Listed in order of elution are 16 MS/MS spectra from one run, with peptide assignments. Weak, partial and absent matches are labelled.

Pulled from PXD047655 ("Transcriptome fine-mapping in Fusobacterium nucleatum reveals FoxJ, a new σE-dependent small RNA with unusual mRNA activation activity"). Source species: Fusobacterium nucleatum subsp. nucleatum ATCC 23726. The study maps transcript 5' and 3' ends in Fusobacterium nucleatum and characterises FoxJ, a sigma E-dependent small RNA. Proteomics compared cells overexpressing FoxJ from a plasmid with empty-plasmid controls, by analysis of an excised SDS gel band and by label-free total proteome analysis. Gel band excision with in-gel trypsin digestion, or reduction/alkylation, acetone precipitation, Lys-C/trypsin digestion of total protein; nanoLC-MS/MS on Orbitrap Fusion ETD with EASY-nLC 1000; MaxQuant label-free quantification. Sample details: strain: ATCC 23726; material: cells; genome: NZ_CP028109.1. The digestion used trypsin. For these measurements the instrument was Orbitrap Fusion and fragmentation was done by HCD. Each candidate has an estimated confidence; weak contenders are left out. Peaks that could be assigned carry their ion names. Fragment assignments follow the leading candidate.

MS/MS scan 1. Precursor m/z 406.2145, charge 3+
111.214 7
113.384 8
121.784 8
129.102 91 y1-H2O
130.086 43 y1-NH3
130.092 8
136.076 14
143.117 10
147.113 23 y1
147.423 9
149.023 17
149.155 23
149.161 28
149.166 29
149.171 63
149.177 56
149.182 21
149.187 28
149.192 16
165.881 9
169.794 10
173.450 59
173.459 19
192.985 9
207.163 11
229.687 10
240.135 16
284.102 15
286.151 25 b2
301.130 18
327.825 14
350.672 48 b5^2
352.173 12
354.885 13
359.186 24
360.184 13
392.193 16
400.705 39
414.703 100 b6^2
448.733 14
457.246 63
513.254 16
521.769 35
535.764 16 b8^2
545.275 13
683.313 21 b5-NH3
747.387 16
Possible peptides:
1. REEREQIEK, 0.75
Measured neutral mass: 1215.622 Da

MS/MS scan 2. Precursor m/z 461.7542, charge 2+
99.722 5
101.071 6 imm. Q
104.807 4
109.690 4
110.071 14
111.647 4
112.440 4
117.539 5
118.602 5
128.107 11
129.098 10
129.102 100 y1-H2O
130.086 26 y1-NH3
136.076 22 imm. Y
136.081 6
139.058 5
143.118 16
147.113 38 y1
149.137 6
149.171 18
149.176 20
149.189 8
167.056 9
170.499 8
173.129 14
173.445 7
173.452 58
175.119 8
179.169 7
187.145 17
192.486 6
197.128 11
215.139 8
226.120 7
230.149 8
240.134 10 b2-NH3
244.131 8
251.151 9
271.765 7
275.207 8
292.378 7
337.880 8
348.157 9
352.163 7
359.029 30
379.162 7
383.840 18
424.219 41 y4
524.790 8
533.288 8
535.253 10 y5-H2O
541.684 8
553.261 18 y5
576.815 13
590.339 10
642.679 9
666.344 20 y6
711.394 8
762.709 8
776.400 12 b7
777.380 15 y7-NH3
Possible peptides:
1. KQIEGGYK, 0.85
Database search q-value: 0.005
From protein: Putative K(+)-stimulated pyrophosphate-energized sodium pump (hppA, Q8RHJ2)
Residues: 612-619
Taxon: Fusobacterium nucleatum
Measured neutral mass: 921.494 Da

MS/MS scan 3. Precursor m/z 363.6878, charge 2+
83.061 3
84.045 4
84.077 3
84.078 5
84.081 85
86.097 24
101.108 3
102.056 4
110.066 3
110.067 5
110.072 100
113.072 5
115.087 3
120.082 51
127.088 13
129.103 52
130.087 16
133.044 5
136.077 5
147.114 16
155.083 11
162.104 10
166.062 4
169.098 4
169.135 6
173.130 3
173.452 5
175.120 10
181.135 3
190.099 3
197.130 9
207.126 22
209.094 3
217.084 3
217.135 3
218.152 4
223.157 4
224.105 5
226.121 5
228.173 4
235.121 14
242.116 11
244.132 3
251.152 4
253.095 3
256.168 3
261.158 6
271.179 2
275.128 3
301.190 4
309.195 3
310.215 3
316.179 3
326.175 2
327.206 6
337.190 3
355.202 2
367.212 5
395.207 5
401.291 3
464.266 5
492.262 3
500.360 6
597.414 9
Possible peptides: no confident match
Measured neutral mass: 725.361 Da

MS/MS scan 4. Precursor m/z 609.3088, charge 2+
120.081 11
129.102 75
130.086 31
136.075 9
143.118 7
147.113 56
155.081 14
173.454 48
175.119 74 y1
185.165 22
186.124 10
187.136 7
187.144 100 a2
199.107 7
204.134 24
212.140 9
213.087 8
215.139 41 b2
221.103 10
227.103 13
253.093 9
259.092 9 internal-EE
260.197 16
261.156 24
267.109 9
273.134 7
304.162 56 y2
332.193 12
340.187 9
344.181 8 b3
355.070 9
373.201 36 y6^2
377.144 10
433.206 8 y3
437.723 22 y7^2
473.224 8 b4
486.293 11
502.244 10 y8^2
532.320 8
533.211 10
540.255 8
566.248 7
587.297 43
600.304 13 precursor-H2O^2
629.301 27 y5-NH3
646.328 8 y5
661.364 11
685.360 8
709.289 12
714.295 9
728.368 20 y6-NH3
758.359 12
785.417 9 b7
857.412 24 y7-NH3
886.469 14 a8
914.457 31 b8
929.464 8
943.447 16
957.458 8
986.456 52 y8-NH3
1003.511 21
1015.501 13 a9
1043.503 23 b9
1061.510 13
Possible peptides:
1. TLEEVGREER, 0.95
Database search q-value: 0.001
From protein: tRNA(Ile)-lysidine synthase (tilS, Q8RHN5)
Residues: 100-109
Taxon: Fusobacterium nucleatum
Measured neutral mass: 1216.603 Da

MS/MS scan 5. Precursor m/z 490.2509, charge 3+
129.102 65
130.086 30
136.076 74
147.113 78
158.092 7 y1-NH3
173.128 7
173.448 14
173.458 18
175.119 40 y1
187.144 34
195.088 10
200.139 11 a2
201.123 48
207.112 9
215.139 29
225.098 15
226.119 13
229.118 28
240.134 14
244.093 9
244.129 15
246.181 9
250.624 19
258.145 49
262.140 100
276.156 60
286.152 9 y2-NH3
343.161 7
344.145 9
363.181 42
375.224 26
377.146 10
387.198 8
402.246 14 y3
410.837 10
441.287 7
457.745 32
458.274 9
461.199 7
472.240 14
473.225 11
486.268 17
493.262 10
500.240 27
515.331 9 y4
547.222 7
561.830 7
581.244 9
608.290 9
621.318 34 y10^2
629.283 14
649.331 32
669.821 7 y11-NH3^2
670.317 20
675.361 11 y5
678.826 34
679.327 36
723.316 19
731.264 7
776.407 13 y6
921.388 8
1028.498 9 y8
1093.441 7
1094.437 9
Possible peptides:
1. INGRHDTC[Carbamidomethyl]IVQR, 0.90
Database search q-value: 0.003
From protein: Chorismate synthase (aroC, D5REH4)
Residues: 328-339
Taxon: Fusobacterium nucleatum
Measured neutral mass: 1467.731 Da

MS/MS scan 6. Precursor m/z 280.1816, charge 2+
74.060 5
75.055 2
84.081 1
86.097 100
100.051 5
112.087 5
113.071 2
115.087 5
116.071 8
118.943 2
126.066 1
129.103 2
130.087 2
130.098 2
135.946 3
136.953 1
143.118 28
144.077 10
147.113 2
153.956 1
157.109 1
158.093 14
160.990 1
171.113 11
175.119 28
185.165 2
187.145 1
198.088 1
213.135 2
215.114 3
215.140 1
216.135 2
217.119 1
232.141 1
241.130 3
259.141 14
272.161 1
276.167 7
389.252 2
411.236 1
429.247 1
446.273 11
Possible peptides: no confident match
Measured neutral mass: 558.349 Da

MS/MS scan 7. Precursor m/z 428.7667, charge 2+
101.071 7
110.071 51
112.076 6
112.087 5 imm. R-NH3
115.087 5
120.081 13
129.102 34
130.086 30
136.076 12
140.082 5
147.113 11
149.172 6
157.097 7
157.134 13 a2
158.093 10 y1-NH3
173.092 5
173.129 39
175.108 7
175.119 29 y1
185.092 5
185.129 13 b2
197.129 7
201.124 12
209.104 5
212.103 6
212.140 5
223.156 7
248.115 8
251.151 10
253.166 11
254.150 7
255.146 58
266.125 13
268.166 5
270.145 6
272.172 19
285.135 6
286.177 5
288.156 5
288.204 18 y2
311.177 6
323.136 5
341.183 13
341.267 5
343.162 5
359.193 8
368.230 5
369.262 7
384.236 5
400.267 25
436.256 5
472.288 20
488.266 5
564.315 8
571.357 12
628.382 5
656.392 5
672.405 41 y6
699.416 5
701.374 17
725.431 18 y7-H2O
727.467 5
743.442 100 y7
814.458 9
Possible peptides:
1. LAVGIDIR, 0.40
Measured neutral mass: 855.519 Da

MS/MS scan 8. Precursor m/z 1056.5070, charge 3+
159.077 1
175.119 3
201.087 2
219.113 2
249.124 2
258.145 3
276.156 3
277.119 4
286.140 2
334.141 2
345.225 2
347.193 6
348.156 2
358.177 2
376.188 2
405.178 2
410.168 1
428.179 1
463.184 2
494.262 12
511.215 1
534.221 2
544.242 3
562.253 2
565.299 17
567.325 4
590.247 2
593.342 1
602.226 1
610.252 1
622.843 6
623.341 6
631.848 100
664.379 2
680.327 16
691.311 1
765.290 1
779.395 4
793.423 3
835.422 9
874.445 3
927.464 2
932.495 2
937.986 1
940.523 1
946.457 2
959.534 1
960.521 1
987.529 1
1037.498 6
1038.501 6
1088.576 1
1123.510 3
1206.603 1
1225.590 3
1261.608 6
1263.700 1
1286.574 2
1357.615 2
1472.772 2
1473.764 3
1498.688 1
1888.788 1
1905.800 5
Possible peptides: unknown
Measured neutral mass: 3166.499 Da

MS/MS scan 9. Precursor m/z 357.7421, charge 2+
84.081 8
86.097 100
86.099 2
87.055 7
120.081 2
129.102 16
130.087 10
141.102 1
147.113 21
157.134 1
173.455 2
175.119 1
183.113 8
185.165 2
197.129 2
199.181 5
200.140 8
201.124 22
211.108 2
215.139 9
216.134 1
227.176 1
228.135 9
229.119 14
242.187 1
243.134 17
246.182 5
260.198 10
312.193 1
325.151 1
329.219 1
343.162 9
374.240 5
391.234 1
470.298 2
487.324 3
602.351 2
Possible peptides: not identified
Measured neutral mass: 713.470 Da

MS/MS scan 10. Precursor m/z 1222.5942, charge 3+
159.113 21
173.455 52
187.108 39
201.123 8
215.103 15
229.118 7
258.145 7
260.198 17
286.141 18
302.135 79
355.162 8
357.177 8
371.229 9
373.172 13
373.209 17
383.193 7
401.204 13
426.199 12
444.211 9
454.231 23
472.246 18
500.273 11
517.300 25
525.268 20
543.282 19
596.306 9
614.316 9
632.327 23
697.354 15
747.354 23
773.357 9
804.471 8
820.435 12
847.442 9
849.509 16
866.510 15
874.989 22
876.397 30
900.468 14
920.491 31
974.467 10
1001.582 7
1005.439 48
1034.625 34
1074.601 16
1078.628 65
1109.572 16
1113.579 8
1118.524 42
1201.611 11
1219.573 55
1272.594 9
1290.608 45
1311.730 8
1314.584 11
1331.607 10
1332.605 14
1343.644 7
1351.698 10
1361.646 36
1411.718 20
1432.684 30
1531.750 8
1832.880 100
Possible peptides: unknown
Measured neutral mass: 3664.761 Da

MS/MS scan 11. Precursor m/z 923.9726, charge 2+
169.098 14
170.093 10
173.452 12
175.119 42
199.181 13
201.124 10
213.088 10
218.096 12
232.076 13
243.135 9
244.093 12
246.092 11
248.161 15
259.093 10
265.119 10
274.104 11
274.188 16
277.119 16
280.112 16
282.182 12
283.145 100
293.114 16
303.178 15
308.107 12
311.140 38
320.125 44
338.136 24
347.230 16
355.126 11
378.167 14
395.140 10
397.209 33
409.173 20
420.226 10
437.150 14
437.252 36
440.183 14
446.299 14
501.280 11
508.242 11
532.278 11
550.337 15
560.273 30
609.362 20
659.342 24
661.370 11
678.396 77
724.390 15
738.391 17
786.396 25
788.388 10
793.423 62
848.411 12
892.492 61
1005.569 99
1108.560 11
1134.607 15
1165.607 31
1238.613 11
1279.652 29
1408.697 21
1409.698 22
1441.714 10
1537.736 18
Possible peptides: no confident match
Measured neutral mass: 1845.931 Da
Several fragments fit a peptide of similar m/z: FYEENC[Carbamidomethyl]LVDQIYVR, 2+, precursor 924.43. Ions: 175.119 [y1] | 274.188 [y2] | 311.140 [b2] | 437.252 [y3] | 440.183 [b3] | 550.337 [y4] | 678.396 [y5] | 793.423 [y6] | 892.492 [y7] | 1005.569 [y8] | 1165.607 [y9] | 1279.652 [y10] | 1408.697 [y11] | 1537.736 [y12]

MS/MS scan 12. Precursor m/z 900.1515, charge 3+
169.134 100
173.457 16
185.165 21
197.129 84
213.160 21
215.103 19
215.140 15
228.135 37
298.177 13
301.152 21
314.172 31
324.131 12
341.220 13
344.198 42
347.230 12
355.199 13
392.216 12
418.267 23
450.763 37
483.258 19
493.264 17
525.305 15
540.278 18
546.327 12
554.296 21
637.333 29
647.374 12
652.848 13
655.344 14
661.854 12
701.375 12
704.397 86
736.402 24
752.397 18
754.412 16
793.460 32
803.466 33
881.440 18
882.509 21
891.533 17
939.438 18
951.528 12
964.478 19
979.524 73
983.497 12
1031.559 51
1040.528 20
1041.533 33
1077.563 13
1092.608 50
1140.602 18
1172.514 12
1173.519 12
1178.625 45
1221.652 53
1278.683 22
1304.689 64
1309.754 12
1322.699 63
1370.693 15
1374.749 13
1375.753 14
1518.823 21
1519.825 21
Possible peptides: no peptide assigned
Measured neutral mass: 2697.433 Da
Several fragments fit a peptide of similar m/z: AGVITTLHGEIETPVFMPVGTQATVK, 3+, precursor 899.48. Ions: 228.135 [b3] | 341.220 [b4] | 347.230 [y3] | 418.267 [y4] | 546.327 [y5] | 647.374 [y6] | 704.397 [y7] | 793.460 [b8] | 803.466 [y8] | 979.524 [b10] | 1031.559 [y10] | 1092.608 [b11] | 1178.625 [y11] | 1221.652 [b12] | 1322.699 [b13] | 1374.749 [y13] | 1518.823 [b15]

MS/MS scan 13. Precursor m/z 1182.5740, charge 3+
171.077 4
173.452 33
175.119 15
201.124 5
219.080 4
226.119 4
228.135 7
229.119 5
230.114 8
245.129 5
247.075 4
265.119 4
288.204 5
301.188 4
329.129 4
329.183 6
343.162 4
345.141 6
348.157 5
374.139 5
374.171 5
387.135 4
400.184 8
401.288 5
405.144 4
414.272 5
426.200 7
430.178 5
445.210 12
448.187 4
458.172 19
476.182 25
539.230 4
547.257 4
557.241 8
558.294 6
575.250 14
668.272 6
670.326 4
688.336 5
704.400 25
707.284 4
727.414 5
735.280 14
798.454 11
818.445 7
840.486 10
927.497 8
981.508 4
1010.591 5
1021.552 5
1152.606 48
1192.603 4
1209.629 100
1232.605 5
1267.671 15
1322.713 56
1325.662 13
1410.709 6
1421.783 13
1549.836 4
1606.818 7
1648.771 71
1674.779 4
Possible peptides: unidentified
Measured neutral mass: 3544.700 Da

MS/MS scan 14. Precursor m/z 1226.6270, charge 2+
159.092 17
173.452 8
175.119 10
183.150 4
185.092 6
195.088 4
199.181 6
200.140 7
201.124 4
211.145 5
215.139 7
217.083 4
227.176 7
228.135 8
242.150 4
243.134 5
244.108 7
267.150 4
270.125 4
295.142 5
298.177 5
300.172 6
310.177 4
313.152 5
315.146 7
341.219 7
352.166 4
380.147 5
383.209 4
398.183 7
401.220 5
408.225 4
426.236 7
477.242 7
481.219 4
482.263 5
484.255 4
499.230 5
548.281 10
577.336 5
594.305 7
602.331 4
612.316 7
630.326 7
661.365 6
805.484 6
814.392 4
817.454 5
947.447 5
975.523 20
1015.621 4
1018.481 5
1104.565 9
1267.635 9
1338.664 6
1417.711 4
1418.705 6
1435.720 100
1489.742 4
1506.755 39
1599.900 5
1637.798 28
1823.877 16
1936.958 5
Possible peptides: unidentified
Measured neutral mass: 2451.239 Da
Several fragments fit a peptide of similar m/z: WGATTLWMAPAYEGTGVIAGSASR, 2+, precursor 1227.10. Ions: 175.119 [y1] | 244.108 [b2] | 315.146 [b3] | 477.242 [y5] | 548.281 [y6] | 630.326 [b6] | 661.365 [y7] | 817.454 [y9] | 947.447 [b8] | 975.523 [y11] | 1018.481 [b9] | 1104.565 [y12] | 1267.635 [y13] | 1338.664 [y14] | 1435.720 [y15] | 1506.755 [y16] | 1637.798 [y17] | 1823.877 [y18] | 1936.958 [y19]

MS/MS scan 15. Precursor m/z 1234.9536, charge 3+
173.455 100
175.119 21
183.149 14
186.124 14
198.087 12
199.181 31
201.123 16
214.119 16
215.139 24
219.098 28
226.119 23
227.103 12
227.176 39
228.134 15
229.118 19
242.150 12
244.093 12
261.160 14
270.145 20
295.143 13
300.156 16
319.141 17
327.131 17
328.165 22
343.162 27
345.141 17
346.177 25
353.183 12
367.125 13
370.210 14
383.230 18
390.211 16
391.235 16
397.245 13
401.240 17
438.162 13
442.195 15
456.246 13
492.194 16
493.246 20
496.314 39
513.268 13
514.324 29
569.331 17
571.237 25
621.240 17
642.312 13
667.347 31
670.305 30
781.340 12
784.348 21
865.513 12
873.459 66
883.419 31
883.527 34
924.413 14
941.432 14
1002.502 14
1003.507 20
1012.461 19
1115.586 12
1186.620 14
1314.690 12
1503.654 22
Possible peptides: unassigned
Measured neutral mass: 3701.839 Da

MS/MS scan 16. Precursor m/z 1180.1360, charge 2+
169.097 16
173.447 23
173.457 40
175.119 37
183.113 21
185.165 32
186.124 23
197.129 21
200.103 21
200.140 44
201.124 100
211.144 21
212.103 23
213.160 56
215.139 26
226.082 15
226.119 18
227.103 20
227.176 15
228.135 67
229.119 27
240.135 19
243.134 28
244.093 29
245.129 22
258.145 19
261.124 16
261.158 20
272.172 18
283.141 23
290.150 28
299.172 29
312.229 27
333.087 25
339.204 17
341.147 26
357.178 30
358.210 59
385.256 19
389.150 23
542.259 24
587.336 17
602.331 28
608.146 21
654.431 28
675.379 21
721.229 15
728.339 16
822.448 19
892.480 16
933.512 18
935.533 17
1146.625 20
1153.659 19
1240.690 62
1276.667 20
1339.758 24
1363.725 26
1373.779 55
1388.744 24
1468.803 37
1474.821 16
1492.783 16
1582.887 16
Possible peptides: no peptide assigned
Measured neutral mass: 2358.257 Da
Several fragments fit a peptide of similar m/z: AAFVNDGTIEVSGEEAIGVILPR, 2+, precursor 1179.12. Ions: 175.119 [y1] | 272.172 [y2] | 290.150 [b3] | 385.256 [y3] | 654.431 [y6] | 1153.659 [y11] | 1240.690 [y12] | 1339.758 [y13] | 1468.803 [y14]